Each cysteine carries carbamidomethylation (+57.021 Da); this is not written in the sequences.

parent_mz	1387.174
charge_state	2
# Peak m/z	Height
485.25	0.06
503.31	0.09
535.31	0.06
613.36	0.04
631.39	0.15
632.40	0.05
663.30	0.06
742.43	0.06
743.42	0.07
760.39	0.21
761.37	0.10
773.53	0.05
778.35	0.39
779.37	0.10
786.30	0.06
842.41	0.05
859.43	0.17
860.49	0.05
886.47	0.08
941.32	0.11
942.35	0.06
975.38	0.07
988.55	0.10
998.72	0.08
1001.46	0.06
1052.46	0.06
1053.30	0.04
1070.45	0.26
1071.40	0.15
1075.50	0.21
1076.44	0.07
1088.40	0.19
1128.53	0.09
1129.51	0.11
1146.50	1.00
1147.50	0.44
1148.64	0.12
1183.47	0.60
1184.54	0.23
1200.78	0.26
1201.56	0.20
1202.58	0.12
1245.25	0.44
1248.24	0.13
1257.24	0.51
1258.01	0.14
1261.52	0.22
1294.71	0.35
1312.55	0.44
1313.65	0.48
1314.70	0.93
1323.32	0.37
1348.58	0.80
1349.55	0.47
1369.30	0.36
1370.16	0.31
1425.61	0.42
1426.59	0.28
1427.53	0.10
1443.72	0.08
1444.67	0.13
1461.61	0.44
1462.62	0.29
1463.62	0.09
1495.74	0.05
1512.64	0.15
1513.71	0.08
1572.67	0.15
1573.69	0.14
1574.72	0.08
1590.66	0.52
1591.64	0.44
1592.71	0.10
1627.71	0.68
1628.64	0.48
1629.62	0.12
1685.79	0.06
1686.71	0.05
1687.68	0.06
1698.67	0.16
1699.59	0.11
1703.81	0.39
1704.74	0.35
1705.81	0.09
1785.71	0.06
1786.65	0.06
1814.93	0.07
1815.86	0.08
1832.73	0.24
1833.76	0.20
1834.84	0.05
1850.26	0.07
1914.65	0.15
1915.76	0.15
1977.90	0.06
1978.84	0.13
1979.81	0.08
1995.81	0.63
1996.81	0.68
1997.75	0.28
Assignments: 503.31 (y4) | 631.39 (y5 +K) | 760.39 (y6 +E) | 859.43 (y7 +V) | 988.55 (y8 +E) | 1075.50 (y9 +S) | 1146.50 (y10 +A) | 1261.52 (y11 +D) | 1348.58 (y12 +S) | 1461.61 (y13 +I) | 1590.66 (y14 +E) | 1703.81 (y15 +I) | 1832.73 (y16 +E) | 1995.81 (y17 +Y) | 1245.25 (y21++) | 1294.71 (y22++ +V) | 535.31 (b5) | 663.30 (b6 +Q) | 778.35 (b7 +D) | 941.32 (b8 +Y) | 1070.45 (b9 +E) | 1183.47 (b10 +I) | 1312.55 (b11 +E) | 1425.61 (b12 +I) | 1512.64 (b13 +S) | 1627.71 (b14 +D) | 1698.67 (b15 +A) | 1785.71 (b16 +S) | 1914.65 (b17 +E) | 1257.24 (b22++) | 485.25 (y4-H2O) | 613.36 (y5-H2O) | 742.43 (y6-H2O) | 743.42 (y6-NH3) | 842.41 (y7-NH3) | 1128.53 (y10-H2O) | 1129.51 (y10-NH3) | 1443.72 (y13-H2O) | 1444.67 (y13-NH3) | 1572.67 (y14-H2O) | 1685.79 (y15-H2O) | 1814.93 (y16-H2O) | 1977.90 (y17-H2O) | 1978.84 (y17-NH3) | 1052.46 (b9-H2O) | 1495.74 (b13-NH3) | 632.40 (y5 13C) | 761.37 (y6 13C) | 779.37 (b7 13C) | 860.49 (y7 13C) | 942.35 (b8 13C) | 1071.40 (b9 13C) | 1076.44 (y9 13C) | 1147.50 (y10 13C) | 1184.54 (b10 13C) | 1349.55 (y12 13C) | 1426.59 (b12 13C) | 1462.62 (y13 13C) | 1513.71 (b13 13C) | 1591.64 (y14 13C) | 1628.64 (b14 13C) | 1699.59 (b15 13C) | 1704.74 (y15 13C) | 1786.65 (b16 13C) | 1833.76 (y16 13C) | 1915.76 (b17 13C) | 1979.81 (y17-NH3 13C) | 1996.81 (y17 13C)
Best hit: GKVSYQDYEIEISDASEVEKEINK
Confidence: firm
Close rivals: n/a
Modified residues: none | Explained intensity: 75% | Species: Homo sapiens | Residues the ladder does not order: G1-K2, S4-Y5, E21-I22, N23-K24

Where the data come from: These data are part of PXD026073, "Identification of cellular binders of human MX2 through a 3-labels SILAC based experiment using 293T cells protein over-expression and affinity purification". Organism: Homo sapiens. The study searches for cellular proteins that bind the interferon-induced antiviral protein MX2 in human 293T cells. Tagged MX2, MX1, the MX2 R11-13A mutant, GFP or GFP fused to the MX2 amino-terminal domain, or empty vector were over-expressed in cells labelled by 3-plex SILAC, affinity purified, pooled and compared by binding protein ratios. Sample details: strain: 293T; material: cell lysate; extract: streptavidin affinity purification. The proteins underwent trypsin digestion. Measurements were performed with LTQ Orbitrap Velos as the instrument. MS2 resolution: low (0.5 m/z tolerance).